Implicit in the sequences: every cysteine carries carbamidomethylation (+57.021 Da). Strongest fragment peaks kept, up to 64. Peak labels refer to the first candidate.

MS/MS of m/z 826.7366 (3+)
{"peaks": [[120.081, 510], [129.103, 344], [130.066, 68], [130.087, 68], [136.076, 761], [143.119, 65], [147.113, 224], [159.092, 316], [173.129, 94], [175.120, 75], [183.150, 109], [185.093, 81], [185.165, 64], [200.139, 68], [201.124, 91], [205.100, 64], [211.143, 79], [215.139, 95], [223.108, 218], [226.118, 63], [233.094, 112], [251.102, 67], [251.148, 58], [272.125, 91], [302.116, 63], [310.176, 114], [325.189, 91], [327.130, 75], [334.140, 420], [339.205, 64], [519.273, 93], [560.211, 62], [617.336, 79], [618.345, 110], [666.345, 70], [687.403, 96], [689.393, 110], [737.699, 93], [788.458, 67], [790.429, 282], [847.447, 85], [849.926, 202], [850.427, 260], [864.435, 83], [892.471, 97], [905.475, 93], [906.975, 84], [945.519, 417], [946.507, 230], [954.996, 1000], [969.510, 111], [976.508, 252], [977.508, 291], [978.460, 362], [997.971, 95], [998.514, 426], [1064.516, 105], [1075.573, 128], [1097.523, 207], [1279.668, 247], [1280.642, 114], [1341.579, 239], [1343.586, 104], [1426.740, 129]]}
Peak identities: 147.113: y1 +K, 519.273: y4 +DKE, 618.345: y5 +V, 790.429: y7 +TA, 976.508: y8 +W, 1075.573: y9 +V, 1279.668: y11 +GF, 1426.740: y12 +F, 849.926: y16 2+, 954.996: y18 2+ +PL, 998.514: y19 2+ +S, 251.102: b2 +YS, 129.103: y1-H2O, 130.087: y1-NH3, 130.066: y2-NH3 2+, 233.094: b2-H2O, 334.140: b3-H2O, 223.108: a2, 183.150: int. PL-CO, 185.093: int. SP, 211.143: int. PL, 120.081: Imm-F, 136.076: Imm-Y, 159.092: Imm-W, 850.427: y16 2+ M+1, 977.508: y8 M+1
Possible identities: {"YSTMSPLGSGAFGFVWTAVDKEK": "99%"}
Chemical formula: C114H168N26O34S
Theoretical neutral mass: 2477.1937 Da
Error: -2.3 ppm
Protein: PAS domain-containing serine/threonine-protein kinase (PASK, Q96RG2)
Position in protein: 999-1021
Organism: Homo sapiens
Neutral mass: 2477.188 Da

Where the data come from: Source organism: Homo sapiens. Protein cleavage by trypsin. Note that fragmentation was by HCD.